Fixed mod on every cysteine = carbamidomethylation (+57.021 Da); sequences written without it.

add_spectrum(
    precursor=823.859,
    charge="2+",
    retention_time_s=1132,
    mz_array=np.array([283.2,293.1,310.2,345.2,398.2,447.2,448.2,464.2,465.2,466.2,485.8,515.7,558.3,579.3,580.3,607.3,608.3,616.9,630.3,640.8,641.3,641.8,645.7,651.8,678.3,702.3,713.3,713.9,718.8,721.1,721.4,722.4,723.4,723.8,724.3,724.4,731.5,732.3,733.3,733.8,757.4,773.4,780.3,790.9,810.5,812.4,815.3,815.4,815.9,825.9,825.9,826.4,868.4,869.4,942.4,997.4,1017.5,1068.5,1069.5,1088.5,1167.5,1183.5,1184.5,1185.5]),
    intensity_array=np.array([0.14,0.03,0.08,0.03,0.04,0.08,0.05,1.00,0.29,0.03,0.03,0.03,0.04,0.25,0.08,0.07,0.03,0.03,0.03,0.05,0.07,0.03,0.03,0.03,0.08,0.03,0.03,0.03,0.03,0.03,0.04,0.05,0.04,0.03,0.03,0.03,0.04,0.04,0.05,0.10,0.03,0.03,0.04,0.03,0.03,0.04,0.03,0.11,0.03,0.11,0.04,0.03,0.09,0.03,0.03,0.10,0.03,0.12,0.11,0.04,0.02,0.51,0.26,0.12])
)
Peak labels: {"y2": 310.2, "y4": 464.2, "y5": 579.3, "b5": 607.3, "b6": 721.4, "b7": 868.4, "b8": 997.4, "b9": 1068.5, "b10": 1183.5, "y2-NH3": 293.1, "y4-NH3": 447.2, "y4 13C": 465.2, "y5 13C": 580.3, "b5 13C": 608.3, "b7 13C": 869.4, "b10 13C": 1184.5}
Candidates: {"HIENLNM[+15.9949]EADPGQY": 0.99}
PTMs: oxidation on M7
Elemental formula: C69H103N19O26S
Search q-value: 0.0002
Source protein: Basigin (BSG, P35613)
Protein's organism: Homo sapiens
Residues the ladder does not order: H1-L5, P11-G12, Q13-Y14

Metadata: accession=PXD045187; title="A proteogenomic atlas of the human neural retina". The sample was prepared from Homo sapiens. Retina homogenised, reduced/alkylated, in-solution digestion with trypsin, chymotrypsin or LysC+AspN; Evosep One C18 (30 samples/day), timsTOF Pro 2, positive mode dda-PASEF. Sample details: material: neural retina; clinical group: healthy (no visual impairment). Digestion of the proteins employed chymotrypsin. Instrument used: timsTOF Pro 2. Fragment masses are of low resolution, good to about 0.5 m/z.